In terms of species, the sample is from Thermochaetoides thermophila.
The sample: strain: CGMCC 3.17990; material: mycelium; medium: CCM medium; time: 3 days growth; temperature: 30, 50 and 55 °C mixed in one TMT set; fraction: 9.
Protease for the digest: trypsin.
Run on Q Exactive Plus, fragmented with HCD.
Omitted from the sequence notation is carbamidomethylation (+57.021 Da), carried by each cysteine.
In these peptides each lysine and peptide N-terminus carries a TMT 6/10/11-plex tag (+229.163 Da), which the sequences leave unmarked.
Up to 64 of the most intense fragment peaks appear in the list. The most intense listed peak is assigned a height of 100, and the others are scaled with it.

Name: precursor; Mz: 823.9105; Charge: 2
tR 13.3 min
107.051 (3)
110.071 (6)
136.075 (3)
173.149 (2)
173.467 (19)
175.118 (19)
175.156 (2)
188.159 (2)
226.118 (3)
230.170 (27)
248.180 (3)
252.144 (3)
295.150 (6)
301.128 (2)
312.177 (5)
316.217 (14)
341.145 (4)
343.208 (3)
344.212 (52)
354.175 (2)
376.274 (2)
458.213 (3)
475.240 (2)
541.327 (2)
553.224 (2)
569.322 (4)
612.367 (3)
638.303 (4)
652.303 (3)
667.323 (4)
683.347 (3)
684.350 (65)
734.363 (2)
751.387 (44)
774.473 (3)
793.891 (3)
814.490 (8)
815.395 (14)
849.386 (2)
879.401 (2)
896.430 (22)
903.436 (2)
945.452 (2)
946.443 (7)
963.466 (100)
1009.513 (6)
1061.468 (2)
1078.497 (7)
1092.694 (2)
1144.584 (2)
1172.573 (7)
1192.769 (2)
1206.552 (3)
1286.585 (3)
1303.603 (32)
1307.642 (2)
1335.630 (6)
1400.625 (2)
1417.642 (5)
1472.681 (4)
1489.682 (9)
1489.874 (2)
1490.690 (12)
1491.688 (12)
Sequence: NPQDPDIYYHR (prob. 99%)
Modifications: only the fixed ones; Mass error: +0.8 ppm
Fragment matches:
imm(H) 110.071
imm(Y) 136.075
y1 175.118
int. PQ 226.118
cleaved tag 230.170
y2-NH3 295.150
int. YH 301.128
y2 312.177
a1 316.217
int. PQD 341.145
b1 344.212
y3-NH3 458.213
y3 475.240
a3 541.327
int. PQDPD 553.224
b3 569.322
y4 638.303
y10 2+ 652.303
b4-NH3 667.323
b4 684.350
y5-NH3 734.363
y5 751.387
precursor-NH3 2+ 815.395
y6-NH3 849.386
b6-NH3 879.401
b6 896.430
y7-H2O 945.452
y7-NH3 946.443
y7 963.466
b7 1009.513
y8-NH3 1061.468
y8 1078.497
a8 1144.584
b8 1172.573
y9 1206.552
y10-NH3 1286.585
y10 1303.603
a9 1307.642
b9 1335.630